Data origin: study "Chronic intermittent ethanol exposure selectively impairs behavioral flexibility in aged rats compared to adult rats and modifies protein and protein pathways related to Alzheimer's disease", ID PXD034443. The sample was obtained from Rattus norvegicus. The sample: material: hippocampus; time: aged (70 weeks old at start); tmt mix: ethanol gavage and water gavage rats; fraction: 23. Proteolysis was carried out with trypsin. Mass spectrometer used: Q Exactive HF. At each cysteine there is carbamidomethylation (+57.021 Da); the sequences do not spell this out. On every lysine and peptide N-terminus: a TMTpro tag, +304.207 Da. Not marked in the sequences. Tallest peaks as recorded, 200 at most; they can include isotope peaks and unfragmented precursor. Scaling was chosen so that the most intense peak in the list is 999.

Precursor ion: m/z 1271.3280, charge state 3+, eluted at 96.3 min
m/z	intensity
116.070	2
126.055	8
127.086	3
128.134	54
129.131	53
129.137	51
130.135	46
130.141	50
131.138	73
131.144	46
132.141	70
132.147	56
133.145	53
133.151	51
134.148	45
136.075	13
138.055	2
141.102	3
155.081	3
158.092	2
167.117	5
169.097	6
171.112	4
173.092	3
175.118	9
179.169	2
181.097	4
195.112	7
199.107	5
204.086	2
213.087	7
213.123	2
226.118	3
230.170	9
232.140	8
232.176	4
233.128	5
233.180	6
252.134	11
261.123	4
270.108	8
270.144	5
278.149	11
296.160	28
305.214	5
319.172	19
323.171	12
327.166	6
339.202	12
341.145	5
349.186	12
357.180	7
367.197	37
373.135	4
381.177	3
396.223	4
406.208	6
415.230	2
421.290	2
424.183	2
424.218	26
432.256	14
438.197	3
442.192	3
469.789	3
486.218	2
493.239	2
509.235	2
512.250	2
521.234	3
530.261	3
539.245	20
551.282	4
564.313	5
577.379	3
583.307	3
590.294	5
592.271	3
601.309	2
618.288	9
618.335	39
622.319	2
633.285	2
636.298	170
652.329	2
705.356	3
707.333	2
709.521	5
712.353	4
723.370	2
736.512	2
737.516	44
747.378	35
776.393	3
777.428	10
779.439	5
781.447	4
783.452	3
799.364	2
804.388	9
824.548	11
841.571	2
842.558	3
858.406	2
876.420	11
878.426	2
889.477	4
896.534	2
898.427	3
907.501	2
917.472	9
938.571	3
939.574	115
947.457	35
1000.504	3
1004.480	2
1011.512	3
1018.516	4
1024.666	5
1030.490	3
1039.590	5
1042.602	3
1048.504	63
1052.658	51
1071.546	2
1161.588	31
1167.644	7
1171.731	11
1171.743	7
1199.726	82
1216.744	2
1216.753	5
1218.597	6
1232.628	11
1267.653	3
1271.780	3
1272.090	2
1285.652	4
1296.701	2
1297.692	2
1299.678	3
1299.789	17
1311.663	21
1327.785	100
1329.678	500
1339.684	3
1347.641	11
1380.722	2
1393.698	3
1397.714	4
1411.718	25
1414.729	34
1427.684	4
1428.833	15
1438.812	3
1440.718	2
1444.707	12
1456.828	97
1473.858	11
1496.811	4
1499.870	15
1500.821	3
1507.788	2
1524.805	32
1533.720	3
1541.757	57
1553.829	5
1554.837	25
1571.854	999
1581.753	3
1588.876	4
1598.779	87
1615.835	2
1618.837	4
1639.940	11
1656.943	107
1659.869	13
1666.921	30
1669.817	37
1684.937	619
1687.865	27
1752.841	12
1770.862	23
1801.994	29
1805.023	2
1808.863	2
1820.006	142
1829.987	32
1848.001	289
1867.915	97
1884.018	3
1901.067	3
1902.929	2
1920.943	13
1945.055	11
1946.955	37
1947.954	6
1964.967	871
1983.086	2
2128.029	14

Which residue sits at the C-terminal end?
R = arginine.

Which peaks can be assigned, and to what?
y1 (175.118); y2 (232.140); y3 (319.172); y4 (432.256); y5 (618.335); y6 (747.378); y7 (876.420); y8 (947.457); y9 (1048.504); y10 (1161.588); y11 (1232.628); y12 (1329.678); y13 (1444.707); y14 (1541.757); y15 (1598.779); y16 (1669.817); y17 (1770.862); y18 (1867.915); y19 (1964.967); y20 (2128.029); b1 (737.516); b2 (824.548); b3 (939.574); b4 (1052.658); b5 (1199.726); b6 (1327.785); b7 (1456.828); b8 (1571.854); b9 (1684.937); b10 (1848.001); b11 (1945.055); y1-NH3 (158.092); y4-NH3 (415.230); y5-NH3 (601.309); y7-H2O (858.406); y9-H2O (1030.490); y12-H2O (1311.663); y13-NH3 (1427.684); y15-NH3 (1581.753); y17-H2O (1752.841); y19-H2O (1946.955); b7-H2O (1438.812); b8-NH3 (1554.837); b8-H2O 2+ (777.428); b9-H2O (1666.921); b10-H2O (1829.987); a1 (709.521); a4 (1024.666); a5 (1171.731); a6 (1299.789); a7 (1428.833); a9 (1656.943); a10 (1820.006); int GP-CO (127.086); int PA-CO (141.102); int GP (155.081); int PP-CO (167.117); int PA (169.097); int PT-CO (171.112); int TA (173.092); int PT-H2O (181.097); int PP (195.112); int PT (199.107); int PD (213.087); int AGP (226.118); int YP-CO (233.128); int PTA-H2O (252.134); int YP (261.123); int GPD (270.108); int PTA (270.144); int PPT-H2O (278.149); int PPT (296.160); int PTAG (327.166); int AGPD (341.145); int PPTA (367.197); int QED (373.135); int PDPA (381.177); int PPTAG (424.218); int QEDL (486.218); int PTAGPD (539.245); int PALTAE (583.307); imm(Y) (136.075); whole tag (305.214); reporter (128.134); reporter (129.131); reporter (129.137); reporter (130.135); reporter (130.141); reporter (131.138); reporter (131.144); reporter (132.141); reporter (132.147); reporter (133.145); reporter (133.151); reporter (134.148); y19-H2O M+1 (1947.954)

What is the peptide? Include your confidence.
KSDLFQEDLYPPTAGPDPALTAEEWLSGR
Probability: 99%

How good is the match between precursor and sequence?
Since the calculated m/z is 1271.3273, the error works out to +0.5 ppm.

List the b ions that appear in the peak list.
b1, b2, b3, b4, b5, b6, b7, b8, b9, b10 and b11.

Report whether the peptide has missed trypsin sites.
1 left uncut: after K1.